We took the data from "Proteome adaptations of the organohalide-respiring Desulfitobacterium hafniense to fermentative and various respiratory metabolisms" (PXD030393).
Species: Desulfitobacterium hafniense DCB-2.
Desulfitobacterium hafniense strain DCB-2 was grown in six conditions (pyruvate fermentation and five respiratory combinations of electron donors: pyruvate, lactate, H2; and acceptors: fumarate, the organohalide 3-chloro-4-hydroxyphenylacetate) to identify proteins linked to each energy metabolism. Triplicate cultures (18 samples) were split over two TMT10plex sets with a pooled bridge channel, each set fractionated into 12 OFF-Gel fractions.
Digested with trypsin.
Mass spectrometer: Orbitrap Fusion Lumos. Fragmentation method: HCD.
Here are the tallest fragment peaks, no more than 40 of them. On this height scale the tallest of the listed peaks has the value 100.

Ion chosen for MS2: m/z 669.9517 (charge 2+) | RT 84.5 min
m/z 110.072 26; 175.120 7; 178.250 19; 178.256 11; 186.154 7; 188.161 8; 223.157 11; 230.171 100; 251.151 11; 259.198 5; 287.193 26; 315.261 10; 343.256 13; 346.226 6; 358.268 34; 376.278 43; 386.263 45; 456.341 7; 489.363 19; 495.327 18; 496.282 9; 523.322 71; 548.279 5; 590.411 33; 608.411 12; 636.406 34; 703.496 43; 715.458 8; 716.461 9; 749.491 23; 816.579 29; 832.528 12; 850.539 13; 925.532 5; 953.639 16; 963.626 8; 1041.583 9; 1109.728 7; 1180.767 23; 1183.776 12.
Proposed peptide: [+229.1629]-GVHLLTLK[+229.1629]
P(correct): 0.99
Other candidates: none close
Mods: a TMT 6/10/11-plex tag on the N-terminus and a TMT 6/10/11-plex tag on K8
Error: +6.6 ppm
Bonds covered: 7 of 7
Precursor neutral mass: 1337.889 Da
Order not fixed by the main ion series: none
Fragment annotation:
mz,ion
230.171,tag ion
523.322,b3
386.263,b2
376.278,y1
703.496,y4
358.268,a2
636.406,b4
590.411,y3
816.579,y5
110.072,imm. H
287.193,b1
749.491,b5
489.363,y2
495.327,a3
953.639,y6
850.539,b6
608.411,a4
832.528,b6-H2O
223.157,HL-CO internal
251.151,HL internal
963.626,b7
259.198,a1